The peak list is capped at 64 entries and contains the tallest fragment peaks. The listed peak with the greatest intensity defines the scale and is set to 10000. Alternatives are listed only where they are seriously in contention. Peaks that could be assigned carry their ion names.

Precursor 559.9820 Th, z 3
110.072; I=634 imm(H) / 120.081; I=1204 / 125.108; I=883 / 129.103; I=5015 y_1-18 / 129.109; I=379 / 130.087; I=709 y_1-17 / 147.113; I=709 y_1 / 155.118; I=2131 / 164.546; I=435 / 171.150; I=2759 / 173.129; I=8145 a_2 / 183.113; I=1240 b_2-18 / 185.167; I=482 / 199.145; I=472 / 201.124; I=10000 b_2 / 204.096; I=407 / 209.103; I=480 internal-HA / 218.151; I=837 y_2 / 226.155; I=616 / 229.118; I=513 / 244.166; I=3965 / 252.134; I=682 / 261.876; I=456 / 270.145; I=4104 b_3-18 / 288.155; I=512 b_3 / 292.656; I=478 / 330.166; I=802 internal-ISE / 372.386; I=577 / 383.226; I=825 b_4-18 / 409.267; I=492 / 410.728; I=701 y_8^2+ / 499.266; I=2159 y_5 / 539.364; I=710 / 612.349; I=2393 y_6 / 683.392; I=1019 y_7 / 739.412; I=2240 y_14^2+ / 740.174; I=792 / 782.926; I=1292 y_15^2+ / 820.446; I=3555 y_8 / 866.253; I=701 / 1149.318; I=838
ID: LSSISELKHALSGHAK, probability 99%
Formula: C73H124N22O23 | Mass error: +1.9 ppm | Intensity explained: 70% | Organism: Homo sapiens | Residues the ladder does not order: I4-K8, S12-H14

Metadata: Taxon: Homo sapiens. Acquired with HCD fragmentation.